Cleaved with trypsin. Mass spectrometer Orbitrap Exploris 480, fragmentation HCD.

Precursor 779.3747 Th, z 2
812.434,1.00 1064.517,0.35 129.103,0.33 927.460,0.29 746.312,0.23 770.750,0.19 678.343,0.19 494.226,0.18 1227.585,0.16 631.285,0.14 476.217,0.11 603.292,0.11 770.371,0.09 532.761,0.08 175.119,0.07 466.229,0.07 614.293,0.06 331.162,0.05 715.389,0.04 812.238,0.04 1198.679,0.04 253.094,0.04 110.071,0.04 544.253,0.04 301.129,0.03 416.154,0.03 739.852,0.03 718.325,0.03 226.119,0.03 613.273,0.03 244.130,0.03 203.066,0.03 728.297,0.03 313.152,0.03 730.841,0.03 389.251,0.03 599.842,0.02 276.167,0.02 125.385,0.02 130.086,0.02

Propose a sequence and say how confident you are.
SDKYHDPYYLTR
Match probability: 0.99

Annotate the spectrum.
110.07 (H immonium), 175.12 (y1), 203.07 (b2), 244.13 (int DK), 253.09 (int HD), 276.17 (y2), 301.13 (int YH), 313.15 (b3-H2O), 331.16 (b3), 389.25 (y3), 466.23 (a4), 476.22 (b4-H2O), 494.23 (b4), 532.76 (y8^2), 544.25 (int DKYH), 603.29 (a5), 613.27 (b5-H2O), 614.29 (y9^2), 631.29 (b5), 678.34 (y10^2), 728.30 (b6-H2O), 746.31 (b6), 770.37 (parent-H2O^2), 812.43 (y6), 927.46 (y7), 1064.52 (y8), 1227.59 (y9)

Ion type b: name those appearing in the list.
b2, b3, b4, b5 and b6.

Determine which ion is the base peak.
The peak at m/z 812.434 comes from y6, that is, the last 6 residues (PYYLTR), charge 1+.

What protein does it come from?
4Fe-4S dicluster domain-containing protein (SAMN02745219_00970, A0A1M6DMA9, Desulfofundulus thermosubterraneus), residues 108 to 119.

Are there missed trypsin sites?
Number missed: 1, directly after K3.